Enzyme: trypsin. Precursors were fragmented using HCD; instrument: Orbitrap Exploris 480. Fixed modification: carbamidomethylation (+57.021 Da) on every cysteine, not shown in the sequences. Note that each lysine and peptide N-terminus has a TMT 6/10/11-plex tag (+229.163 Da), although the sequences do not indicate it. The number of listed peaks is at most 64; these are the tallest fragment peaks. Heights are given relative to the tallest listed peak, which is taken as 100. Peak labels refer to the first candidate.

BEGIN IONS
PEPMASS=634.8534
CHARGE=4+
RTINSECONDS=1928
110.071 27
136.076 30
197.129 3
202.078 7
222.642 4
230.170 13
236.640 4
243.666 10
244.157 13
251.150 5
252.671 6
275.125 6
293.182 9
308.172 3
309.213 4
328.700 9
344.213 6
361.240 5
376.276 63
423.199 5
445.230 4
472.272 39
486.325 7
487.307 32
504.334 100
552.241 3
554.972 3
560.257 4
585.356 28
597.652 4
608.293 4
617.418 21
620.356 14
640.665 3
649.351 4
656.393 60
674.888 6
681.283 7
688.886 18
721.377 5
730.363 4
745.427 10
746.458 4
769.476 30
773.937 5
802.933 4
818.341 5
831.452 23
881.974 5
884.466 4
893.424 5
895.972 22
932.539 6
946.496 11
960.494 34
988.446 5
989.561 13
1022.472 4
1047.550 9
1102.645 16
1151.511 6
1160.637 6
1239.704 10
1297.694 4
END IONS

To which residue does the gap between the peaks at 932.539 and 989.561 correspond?
The separation is 57.022, consistent with glycine (G) at residue mass 57.021.

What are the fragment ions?
110.071 imm. H, 136.076 imm. Y, 230.170 whole tag, 244.157 y2-NH3²⁺, 251.150 internal IH, 252.671 y2²⁺, 275.125 internal HH, 308.172 internal GIH, 309.213 y3²⁺, 344.213 b1, 376.276 y1, 423.199 internal HLGD, 445.230 internal GIHH, 472.272 b2, 486.325 y2-H2O, 487.307 y2-NH3, 504.334 y2, 585.356 b3, 597.652 b14³⁺, 617.418 y3, 620.356 b9²⁺, 640.665 b15³⁺, 649.351 y9²⁺, 656.393 b4, 688.886 b10²⁺, 745.427 b11²⁺, 746.458 y4, 769.476 b5, 773.937 b12²⁺, 802.933 y12²⁺, 831.452 b13²⁺, 884.466 y13²⁺, 895.972 b14²⁺, 932.539 b6, 960.494 b15²⁺, 989.561 b7, 1047.550 y7, 1102.645 b8, 1160.637 y8, 1239.704 b9, 1297.694 y9

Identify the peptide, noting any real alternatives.
NQLAIYGIHHLGDEEIQK 99%

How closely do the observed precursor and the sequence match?
Compared with the calculated m/z (634.8536), the error amounts to -0.2 ppm.

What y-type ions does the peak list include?
y1, y2, y3, y4, y7, y8, y9, y12 and y13.

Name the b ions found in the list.
b1, b2, b3, b4, b5, b6, b7, b8, b9, b10, b11, b12, b13, b14 and b15.